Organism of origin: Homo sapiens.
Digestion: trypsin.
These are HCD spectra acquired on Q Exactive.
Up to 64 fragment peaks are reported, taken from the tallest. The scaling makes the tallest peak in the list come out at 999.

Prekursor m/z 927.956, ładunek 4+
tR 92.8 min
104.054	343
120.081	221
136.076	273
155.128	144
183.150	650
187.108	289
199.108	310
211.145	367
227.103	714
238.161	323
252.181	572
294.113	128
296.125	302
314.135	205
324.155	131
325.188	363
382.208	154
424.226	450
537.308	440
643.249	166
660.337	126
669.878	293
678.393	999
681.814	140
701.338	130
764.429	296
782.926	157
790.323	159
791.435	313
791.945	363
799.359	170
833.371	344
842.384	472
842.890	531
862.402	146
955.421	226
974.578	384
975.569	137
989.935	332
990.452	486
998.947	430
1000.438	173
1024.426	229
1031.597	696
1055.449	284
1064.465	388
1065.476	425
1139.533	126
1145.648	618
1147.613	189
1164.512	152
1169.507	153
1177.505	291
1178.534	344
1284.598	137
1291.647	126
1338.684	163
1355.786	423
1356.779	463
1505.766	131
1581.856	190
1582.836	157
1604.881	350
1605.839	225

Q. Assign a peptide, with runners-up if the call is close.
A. M(ox)TEQHFPHPIQSFSPESMPEPLNGPINILGEGR(+6)
Conf.: 99%
Alternative assignments: n/a

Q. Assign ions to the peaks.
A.
| m/z | ion |
|---|---|
| 678.393 | y13++ |
| 227.103 | internal-PE |
| 1031.597 | y10 |
| 183.150 | internal-PI-CO |
| 1145.648 | y11 |
| 842.890 | b14++ isotope |
| 990.452 | b17-NH3++ |
| 842.384 | b14++ |
| 1356.779 | y13 isotope |
| 424.226 | y4 |
| 537.308 | y5 |
| 998.947 | b17++ |
| 1355.786 | y13 |
| 1064.465 | b18++ |
| 974.578 | y9 |
| 211.145 | internal-PI |
| 325.188 | internal-PLN |
| 833.371 | b14-H2O++ |
| 104.054 | immonium M |
| 989.935 | b17-H2O++ |
| 238.161 | y2 |
| 791.435 | y15++ |
| 199.108 | internal-PE-CO |
| 764.429 | y7 |
| 669.878 | y13-NH3++ |
| 1177.505 | b20++ |
| 1055.449 | b18-H2O++ |
| 1024.426 | b8 |
| 955.421 | b16++ |
| 120.081 | immonium F |
| 314.135 | b3-CH4SO |
| 1581.856 | y15 |
| 643.249 | b5 |
| 790.323 | b6 |
| 782.926 | y15-NH3++ |
| 382.208 | internal-PLNG |
| 681.814 | b11++ |
| 324.155 | internal-PEP |
| 660.337 | internal-PIQSFS |

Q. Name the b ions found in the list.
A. b5, b6, b8, b11, b14, b16, b17, b18 and b20.

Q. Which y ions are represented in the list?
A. y2, y4, y5, y7, y9, y10, y11, y13 and y15.

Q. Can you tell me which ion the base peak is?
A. The peak at m/z 678.393 comes from y13++, that is, the last 13 residues (PLNGPINILGEGR), charge 2+.